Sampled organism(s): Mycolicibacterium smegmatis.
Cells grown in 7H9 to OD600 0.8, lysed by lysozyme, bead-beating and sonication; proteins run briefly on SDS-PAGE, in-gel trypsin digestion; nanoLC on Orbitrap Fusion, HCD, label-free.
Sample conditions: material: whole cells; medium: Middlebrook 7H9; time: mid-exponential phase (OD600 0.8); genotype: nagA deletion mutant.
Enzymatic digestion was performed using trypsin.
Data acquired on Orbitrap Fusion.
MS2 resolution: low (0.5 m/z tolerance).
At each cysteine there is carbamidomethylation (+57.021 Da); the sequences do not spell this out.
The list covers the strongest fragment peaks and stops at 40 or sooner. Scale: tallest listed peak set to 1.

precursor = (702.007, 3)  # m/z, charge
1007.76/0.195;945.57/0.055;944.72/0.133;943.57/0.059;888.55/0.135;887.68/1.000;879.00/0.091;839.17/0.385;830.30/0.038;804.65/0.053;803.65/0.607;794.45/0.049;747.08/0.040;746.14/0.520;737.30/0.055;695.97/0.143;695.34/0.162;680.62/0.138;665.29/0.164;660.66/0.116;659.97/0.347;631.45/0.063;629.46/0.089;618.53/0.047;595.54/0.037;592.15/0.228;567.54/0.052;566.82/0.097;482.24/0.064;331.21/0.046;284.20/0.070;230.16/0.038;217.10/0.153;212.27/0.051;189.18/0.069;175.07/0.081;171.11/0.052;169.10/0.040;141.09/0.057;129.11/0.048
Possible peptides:
1. TDNPADTAGEATAGRPAFVSR | very strong, 99%
Bonds covered: 10 of 20
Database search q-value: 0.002
Source protein: 3-oxoacyl-[acyl-carrier-protein] reductase MabA (mabA, P71534)
Protein positions: 4-24
Precursor neutral mass: 2102.999 Da
Order not shown by the fragments: T1-D2, A11-S20
Fragment annotation: y1 (175.07), y11 2+ (566.82), y12 2+ (631.45), y13 2+ (659.97), y14 2+ (695.34), y15 2+ (746.14), y16 2+ (803.65), y17 2+ (839.17), y18 2+ (887.68), y18 3+ (592.15), y19 2+ (944.72), b2 (217.10), b3 (331.21), y9-NH3 (943.57), y16-H2O 2+ (794.45), b5-NH3 (482.24), a2 (189.18)